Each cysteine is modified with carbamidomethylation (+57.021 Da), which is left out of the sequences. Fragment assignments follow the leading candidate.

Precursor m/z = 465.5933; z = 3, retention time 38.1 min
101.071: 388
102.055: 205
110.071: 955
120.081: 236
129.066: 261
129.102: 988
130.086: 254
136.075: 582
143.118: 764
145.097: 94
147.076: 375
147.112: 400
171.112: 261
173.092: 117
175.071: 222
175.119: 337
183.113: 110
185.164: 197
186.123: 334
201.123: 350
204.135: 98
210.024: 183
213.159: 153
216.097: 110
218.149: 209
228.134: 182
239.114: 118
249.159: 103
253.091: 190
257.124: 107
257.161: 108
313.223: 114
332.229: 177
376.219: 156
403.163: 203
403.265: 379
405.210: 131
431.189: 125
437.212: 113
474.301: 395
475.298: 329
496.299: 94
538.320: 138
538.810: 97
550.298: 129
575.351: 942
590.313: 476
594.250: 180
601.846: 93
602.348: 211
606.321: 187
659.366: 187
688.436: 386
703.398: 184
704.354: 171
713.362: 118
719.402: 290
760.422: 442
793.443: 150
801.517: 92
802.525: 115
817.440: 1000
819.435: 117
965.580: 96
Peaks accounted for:
y1	147.112
y3	332.229
y4	403.265
y5	474.301
y6	575.351
y7	688.436
y8	801.517
b2	175.071
b4	431.189
b5	594.250
y1-H2O	129.102
y1-NH3	130.086
y11-H2O++	601.846
a2	147.076
int. AGK	257.161
int. QYL	405.210
imm(Q)	101.071
imm(Y)	136.075
Call: SSQQYLITAAGKK
Posterior probability: 0.99
Chemical formula: C61H103N17O20
Theoretical neutral mass: 1393.7565 Da
Mass error: +1.1 ppm
Share of listed intensity explained: 37%
Bonds covered: 9 of 12
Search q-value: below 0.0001
Taxon: Amycolatopsis mediterranei
Residues the ladder does not order: G11-K12

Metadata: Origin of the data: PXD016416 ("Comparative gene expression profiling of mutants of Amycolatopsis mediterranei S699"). In terms of species, the sample is from Amycolatopsis mediterranei S699. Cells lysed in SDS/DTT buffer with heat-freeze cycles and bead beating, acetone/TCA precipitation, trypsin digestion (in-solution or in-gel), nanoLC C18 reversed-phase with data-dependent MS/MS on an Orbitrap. Sample conditions: material: cells. The digestion used trypsin. Instrument = Q Exactive.